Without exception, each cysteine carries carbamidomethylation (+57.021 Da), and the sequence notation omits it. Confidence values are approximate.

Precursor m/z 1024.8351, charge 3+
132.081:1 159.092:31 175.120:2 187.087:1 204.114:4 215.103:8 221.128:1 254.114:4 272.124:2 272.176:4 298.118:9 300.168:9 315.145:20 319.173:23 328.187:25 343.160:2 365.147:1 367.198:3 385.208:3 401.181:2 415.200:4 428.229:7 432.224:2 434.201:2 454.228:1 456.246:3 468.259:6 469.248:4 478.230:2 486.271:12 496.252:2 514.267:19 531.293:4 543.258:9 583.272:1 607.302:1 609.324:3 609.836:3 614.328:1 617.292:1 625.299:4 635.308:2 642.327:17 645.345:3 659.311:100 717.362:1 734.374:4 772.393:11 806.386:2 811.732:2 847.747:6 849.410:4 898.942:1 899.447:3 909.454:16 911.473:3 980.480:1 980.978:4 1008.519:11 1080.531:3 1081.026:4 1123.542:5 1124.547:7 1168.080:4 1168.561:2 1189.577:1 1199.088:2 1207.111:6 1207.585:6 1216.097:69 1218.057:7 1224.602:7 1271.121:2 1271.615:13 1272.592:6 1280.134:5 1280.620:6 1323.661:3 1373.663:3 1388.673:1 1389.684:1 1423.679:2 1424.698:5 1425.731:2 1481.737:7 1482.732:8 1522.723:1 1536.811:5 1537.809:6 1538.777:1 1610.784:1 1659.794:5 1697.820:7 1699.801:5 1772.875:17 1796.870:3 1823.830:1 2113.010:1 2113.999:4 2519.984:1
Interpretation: VDLWQPSSISYVSEGTVTDVHIPQN[+0.9840]GSR
Posterior probability: 99%
Molecular formula: C134H206N36O47 | Calculated monoisotopic mass: 3071.4836 Da | Precursor error: -0.0 ppm | Intensity explained: 72% | Protein's organism: Homo sapiens | Residues the ladder does not order: V1-D2, P6-S8, I9-S10, P23-Q24, G26-S27
What each peak is: 659.31 y6; 1216.10 y23++; 159.09 imm. W; 328.19 b3; 319.17 y3; 315.15 internal WQ; 514.27 b4; 642.33 b5; 909.45 y8; 1271.62 y24-NH3++; 486.27 a4; 1008.52 y9; 772.39 y7; 543.26 internal DLWQ; 215.10 b2; 1482.73 y14 13C; 1697.82 y16; 428.23 internal LWQ; 1224.60 y11; 1481.74 y14; 1207.59 b22++; 1280.13 y24++; 1424.70 y13; 1123.54 y10; 254.11 internal PSS-H2O; 1081.03 y20++ 13C; 849.41 y16++; 415.20 internal DLW; 625.30 b5-NH3; 1796.87 y17; 1323.66 y12; 385.21 internal PSSI; 1080.53 y20++; 1271.12 y24-H2O++; 434.20 y4; 635.31 internal PSSISY; 272.12 internal PSS; 496.25 b4-H2O; 175.12 y1; 1199.09 b22-NH3++; 980.48 y18++; 1610.78 y15; 614.33 a5; 898.94 y17++; 454.23 internal IPQN[+0.9840]

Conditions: The biological source of the sample is Homo sapiens. Digest: trypsin. Peptide fragmentation: HCD.